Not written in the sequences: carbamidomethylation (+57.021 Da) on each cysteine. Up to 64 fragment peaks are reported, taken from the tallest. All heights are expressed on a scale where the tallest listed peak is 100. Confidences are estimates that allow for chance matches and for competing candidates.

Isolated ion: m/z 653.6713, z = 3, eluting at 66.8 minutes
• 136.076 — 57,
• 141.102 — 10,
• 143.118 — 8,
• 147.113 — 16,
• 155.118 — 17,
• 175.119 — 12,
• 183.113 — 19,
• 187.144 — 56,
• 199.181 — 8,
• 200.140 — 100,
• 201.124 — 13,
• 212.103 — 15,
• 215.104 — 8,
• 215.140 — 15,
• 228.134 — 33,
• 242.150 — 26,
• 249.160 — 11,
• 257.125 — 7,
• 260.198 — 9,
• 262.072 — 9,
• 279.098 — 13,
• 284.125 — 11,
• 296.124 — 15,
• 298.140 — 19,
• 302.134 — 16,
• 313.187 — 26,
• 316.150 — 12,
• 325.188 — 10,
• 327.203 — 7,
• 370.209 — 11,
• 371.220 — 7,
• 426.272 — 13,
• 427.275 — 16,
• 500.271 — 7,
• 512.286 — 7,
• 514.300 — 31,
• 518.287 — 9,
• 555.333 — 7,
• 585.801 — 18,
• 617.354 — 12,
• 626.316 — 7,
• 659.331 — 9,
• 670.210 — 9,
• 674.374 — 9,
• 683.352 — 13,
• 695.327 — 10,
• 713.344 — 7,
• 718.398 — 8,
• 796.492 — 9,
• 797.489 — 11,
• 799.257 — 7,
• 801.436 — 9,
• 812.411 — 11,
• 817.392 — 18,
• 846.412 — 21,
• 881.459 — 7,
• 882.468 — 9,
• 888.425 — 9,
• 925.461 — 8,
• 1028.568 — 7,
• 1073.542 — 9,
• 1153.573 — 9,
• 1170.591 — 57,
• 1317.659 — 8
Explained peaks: 147.113 = y1+ | 512.286 = y4+ | 683.352 = y6+ | 846.412 = y7+ | 1073.542 = y9+ | 1170.591 = y10+ | 585.801 = y10++ | 1317.659 = y11+ | 659.331 = y11++ | 228.134 = b2+ | 327.203 = b3+ | 1153.573 = y10-NH3+ | 200.140 = a2+ | 284.125 = int. VDS-H2O | 298.140 = int. DSL-H2O | 302.134 = int. VDS | 316.150 = int. DSL | 325.188 = int. PNI | 136.076 = imm(Y)
Best hit: NIVDSLFPNIYGNHEVK
Confidence: 99%
Modified residues: none
Chemical formula: C89H135N23O27
Backbone bonds with an ion: 9 of 16
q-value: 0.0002
Measured neutral mass: 1957.992 Da
Stretches of unproven order: N1-I2, D4-L6, N9-I10, G12-N13, H14-V16

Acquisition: The runs appear to be proteomic (1 µg total) injections of what may be sand samples, possibly extracted with acetic acid. They fall into two groups (e1 and e2) with three runs each. Apparently 1 µg total protein injected on a Q Exactive with a 12 cm column at room temperature; acetic acid may have been used in extraction. The proteins had been digested by trypsin. Fragmentation by HCD.